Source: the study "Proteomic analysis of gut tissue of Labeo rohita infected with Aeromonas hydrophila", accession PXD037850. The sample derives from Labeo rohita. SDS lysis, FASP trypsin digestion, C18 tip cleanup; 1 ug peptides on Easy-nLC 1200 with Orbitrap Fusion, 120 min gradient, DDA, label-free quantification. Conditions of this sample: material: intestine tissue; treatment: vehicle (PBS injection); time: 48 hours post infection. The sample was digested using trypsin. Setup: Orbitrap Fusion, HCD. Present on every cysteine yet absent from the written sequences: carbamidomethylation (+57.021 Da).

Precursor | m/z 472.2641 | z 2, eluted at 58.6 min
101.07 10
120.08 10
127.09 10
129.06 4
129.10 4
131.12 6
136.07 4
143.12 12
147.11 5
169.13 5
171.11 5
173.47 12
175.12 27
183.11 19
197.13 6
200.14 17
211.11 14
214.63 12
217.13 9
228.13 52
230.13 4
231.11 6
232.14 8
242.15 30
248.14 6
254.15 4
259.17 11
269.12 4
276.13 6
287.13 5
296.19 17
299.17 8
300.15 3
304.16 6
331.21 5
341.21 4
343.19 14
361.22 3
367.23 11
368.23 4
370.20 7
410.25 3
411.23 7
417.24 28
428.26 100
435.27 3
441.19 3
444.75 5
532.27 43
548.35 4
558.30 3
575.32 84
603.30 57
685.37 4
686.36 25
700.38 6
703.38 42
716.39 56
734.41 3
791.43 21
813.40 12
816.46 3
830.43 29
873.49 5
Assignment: LNLADIER
Certainty: 99%
Molecular formula: C40H70N12O14
Theoretical neutral mass: 942.5134 Da
Matched intensity: 38%
Cleavages seen: 7 of 7
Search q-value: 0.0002
Stretches of unproven order: none
Peak identities: y1 (175.12), a2 (200.14), b2-17 (211.11), b2 (228.13), y2-17 (287.13), int NLA (299.17), int LAD (300.15), y2 (304.16), b3 (341.21), y3 (417.24), y4 (532.27), y5 (603.30), y6 (716.39), y7-17 (813.40), y7 (830.43)